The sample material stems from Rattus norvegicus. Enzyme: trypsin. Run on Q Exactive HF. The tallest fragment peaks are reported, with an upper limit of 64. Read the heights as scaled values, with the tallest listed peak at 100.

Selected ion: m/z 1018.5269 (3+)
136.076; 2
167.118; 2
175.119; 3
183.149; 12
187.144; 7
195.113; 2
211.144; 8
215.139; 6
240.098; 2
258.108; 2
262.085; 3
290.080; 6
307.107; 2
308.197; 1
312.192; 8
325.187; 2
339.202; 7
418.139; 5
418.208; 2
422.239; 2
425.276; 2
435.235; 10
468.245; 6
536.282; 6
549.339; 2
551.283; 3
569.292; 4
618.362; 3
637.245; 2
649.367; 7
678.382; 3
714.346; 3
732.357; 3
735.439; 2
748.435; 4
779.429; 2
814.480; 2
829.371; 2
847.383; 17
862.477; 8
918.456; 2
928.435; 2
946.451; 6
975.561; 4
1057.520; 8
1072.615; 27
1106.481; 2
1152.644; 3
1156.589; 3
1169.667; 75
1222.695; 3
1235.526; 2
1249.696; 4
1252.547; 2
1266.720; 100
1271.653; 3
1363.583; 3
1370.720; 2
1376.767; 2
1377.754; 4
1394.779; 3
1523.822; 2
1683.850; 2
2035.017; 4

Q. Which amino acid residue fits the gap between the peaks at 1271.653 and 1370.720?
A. The interval measures 99.067 and matches valine (V), residue mass 99.068.

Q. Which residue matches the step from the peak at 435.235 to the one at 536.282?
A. The spacing comes out at 101.047. That corresponds to threonine (T), residue mass 101.048.

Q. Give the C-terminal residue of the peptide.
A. The residue is arginine (R).

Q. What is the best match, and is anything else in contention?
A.
1. TLPIPLQETYDVC[+57.0215]EQPPPLNVLTPYR | 99%

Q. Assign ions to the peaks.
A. immonium Y (136.076) | internal PP-CO (167.118) | y1 (175.119) | internal LP-CO (183.149) | a2 (187.144) | internal PP (195.113) | internal LP (211.144) | b2 (215.139) | internal QE-H2O (240.098) | internal QE (258.108) | internal C[+57.0215]E-CO (262.085) | internal C[+57.0215]E (290.080) | internal PIP (308.197) | b3 (312.192) | y5^2+ (325.187) | internal PLQ (339.202) | internal C[+57.0215]EQ (418.139) | y3-NH3 (418.208) | internal PPLN (422.239) | b4 (425.276) | y3 (435.235) | internal PLQE (468.245) | y4 (536.282) | internal PIPLQ (549.339) | internal PLQET (569.292) | internal PPPLNV (618.362) | y5 (649.367) | internal PIPLQE (678.382) | internal PLQETY (732.357) | y6 (748.435) | y7 (862.477) | y8 (975.561) | y9 (1072.615) | y10-NH3 (1152.644) | y10 (1169.667) | y11-NH3 (1249.696) | y11 (1266.720) | b11 (1271.653) | b12 (1370.720) | y12-H2O (1376.767) | y12-NH3 (1377.754) | y12 (1394.779) | y13 (1523.822) | y14 (1683.850)

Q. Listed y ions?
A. y1, y3, y4, y5, y6, y7, y8, y9, y10, y11, y12, y13 and y14.